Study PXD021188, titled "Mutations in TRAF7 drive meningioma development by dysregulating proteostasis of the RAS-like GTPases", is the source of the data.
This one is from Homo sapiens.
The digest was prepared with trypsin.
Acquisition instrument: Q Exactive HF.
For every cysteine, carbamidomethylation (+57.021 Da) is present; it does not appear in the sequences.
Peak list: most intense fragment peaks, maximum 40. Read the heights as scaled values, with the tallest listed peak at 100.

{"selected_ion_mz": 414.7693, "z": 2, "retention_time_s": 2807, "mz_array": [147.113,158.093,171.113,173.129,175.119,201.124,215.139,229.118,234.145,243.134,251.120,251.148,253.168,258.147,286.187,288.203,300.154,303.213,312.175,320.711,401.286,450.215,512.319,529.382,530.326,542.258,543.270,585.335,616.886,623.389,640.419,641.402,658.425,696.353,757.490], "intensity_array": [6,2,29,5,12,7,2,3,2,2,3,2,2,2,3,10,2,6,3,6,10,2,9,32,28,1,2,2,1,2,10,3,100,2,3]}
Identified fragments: y1+ +K at 147.113, y2+ +R at 303.213, y4+ +LL at 529.382, y5+ +E at 658.425, y6+ +V at 757.490, b2+ +AV at 171.113, b3+ +E at 300.154, y2-NH3+ at 286.187, y5-H2O+ at 640.419, y5-NH3+ at 641.402, y5-H2O++ at 320.711, int VE-CO at 201.124, int EL-CO at 215.139, int VE at 229.118, int EL at 243.134, int ELLR at 512.319
Suggested sequence: AVELLRK
Assignment confidence: 0.85
Competing matches: AVEIIRK (0.10)
I/L variants: identical fragment masses.
PTMs: none | Theoretical neutral mass: 827.5229 Da | Cleavages seen: 5 of 6 | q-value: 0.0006 | Observed mass: 827.524 Da | Order not fixed by the main ion series: none